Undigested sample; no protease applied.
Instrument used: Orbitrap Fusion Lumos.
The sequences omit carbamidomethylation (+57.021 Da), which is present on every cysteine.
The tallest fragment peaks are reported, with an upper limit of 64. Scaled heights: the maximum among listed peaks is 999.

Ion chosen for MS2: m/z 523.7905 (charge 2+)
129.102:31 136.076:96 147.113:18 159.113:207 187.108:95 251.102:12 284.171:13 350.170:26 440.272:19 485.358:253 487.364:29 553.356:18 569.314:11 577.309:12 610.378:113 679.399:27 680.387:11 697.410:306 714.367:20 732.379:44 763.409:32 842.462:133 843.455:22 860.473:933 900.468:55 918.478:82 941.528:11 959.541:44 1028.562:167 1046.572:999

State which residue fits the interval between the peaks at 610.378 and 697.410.
The step is 87.032; serine (S) has residue mass 87.032 and matches it.

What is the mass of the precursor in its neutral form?
Neutral mass = 2 × (m/z − 1.00728) = 1045.566 Da.

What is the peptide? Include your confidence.
SVYSGIRHK
Assignment confidence: 99%
Next best: none close

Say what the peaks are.
mz,ion
1046.572,prec
860.473,y7
697.410,y6
159.113,a2
842.462,y7-H2O
610.378,y5
136.076,imm Y
187.108,b2
900.468,b8
959.541,y8
763.409,b7
129.102,y1-H2O
679.399,y6-H2O
350.170,b3
440.272,y3
553.356,y4
147.113,y1
284.171,y2
251.102,int YS
941.528,y8-H2O
680.387,y6-NH3

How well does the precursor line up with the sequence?
Using the theoretical m/z of 523.7907, one obtains an error of -0.4 ppm.

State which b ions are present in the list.
b2, b3, b7 and b8.

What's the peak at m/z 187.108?
The signal at m/z 187.108 is annotated b2: the first 2 residues (SV), charge 1+.